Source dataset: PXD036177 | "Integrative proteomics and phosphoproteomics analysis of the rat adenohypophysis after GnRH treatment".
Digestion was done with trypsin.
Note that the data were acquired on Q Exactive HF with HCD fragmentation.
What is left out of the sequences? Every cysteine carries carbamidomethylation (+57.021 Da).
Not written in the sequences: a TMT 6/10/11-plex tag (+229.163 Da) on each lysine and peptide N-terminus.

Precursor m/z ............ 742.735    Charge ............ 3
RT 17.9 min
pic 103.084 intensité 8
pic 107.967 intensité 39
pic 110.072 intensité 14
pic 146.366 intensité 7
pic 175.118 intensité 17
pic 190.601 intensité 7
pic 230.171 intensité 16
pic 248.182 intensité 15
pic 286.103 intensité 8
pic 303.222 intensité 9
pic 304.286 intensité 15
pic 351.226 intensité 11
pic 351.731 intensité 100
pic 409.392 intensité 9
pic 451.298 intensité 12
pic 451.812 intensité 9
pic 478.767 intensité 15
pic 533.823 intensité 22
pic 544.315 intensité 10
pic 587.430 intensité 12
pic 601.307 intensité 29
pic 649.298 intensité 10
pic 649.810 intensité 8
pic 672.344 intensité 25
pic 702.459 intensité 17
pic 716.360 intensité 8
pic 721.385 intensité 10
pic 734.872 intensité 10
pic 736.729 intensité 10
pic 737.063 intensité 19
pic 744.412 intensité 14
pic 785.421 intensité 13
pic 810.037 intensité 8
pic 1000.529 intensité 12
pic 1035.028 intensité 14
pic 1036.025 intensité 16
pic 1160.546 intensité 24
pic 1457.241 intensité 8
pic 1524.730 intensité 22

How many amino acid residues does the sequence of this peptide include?
16 residues in total.

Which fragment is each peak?
y1: 175.118
y6: 601.307
y7: 672.344
y8: 785.421
y10: 1000.529
y11: 1160.546
y12^2: 649.298
y14: 1524.730
b1: 587.430
b2: 702.459
b2^2: 351.731
b5^2: 533.823
b8^2: 721.385
p-18^3: 736.729
p-17^3: 737.063
imm H: 110.072
intact tag: 230.171

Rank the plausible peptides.
KN[Deamidated]NIHCNTIAPNAGSR
Confidence in the match: near certain, 99%